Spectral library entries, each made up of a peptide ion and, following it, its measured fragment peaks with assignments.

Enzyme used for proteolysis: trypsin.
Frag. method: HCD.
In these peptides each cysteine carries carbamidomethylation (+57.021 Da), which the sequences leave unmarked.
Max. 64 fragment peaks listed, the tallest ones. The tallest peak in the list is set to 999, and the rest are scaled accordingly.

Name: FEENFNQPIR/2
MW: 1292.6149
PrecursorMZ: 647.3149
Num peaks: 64
155.081 393
175.119 331 y1+
186.091 123
204.102 25
226.081 40 internal-EN-H2O
231.113 27
233.128 84
234.124 31 internal-NF-CO
235.144 93
241.081 38 internal-EE-H2O
244.092 79 internal-EN
246.181 27
249.123 999 a2+
259.090 36 internal-EE
262.120 69 internal-NF
277.089 37
277.118 533 b2+
288.202 43 y2+
290.150 106
299.171 36
311.134 36
318.144 333
328.131 28
355.124 39
368.229 148 y3-NH3+
385.255 773 y3+
389.217 102
390.182 25
390.231 175
391.162 26 internal-ENF
391.241 30
406.161 118 b3+
417.211 25
475.191 37
496.288 46 y4-NH3+
505.260 42
513.312 225 y4+
564.283 27
581.202 36
610.331 102 y5-NH3+
613.251 28
627.355 569 y5+
634.303 93
637.340 38
638.335 26
667.275 32 b5+
747.390 170
774.423 415 y6+
795.414 40
812.380 43
858.420 85
871.436 85 y7-NH3+
876.431 357
888.466 602 y7+
975.491 268
999.501 111 y8-H2O+
1000.486 214 y8-NH3+
1017.511 990 y8+
1028.472 41
1128.540 84 y9-H2O+
1129.534 87 y9-NH3+
1138.560 145
1146.552 181 y9+
1157.527 80
Match confidence: 99%

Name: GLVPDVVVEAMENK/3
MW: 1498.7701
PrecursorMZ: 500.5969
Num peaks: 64
143.118 715 a2+
147.112 116 y1+
171.113 388 b2+
171.149 88
175.090 80
175.119 189
185.092 148
197.128 50
200.103 175
201.087 82
201.123 121
203.085 102
213.087 999
225.159 117
226.082 82
226.118 133
229.119 114
242.149 177
244.092 48
244.129 136 y2-NH3+
261.156 415 y2+
270.180 240 b3+
271.178 52
284.161 118
288.202 121
300.155 106 internal-VEA
312.155 910 internal-VPD
313.188 252
314.116 45 internal-EAM-H2O
332.126 49 internal-EAM
355.161 89
372.189 296 y3-H2O+
383.230 211
390.199 232 y3+
411.224 518 internal-VPDV
424.220 45
435.276 45
441.244 161
454.267 49 a5+
461.171 45 internal-EAME
466.267 127
482.263 105 b5+
492.292 505
509.310 49
510.296 155
521.240 301 y4+
526.336 109
553.337 111 a6+
554.332 292
581.331 141 b6+
592.276 575 y5+
621.331 265
639.334 45 internal-PDVVVE
680.399 115 b7+
703.310 139 y6-H2O+
718.356 134
721.317 494 y6+
735.380 651
817.419 190
820.386 449 y7+
834.450 342
919.462 198 y8+
947.534 124
1133.545 106 y10+
Match confidence: 99%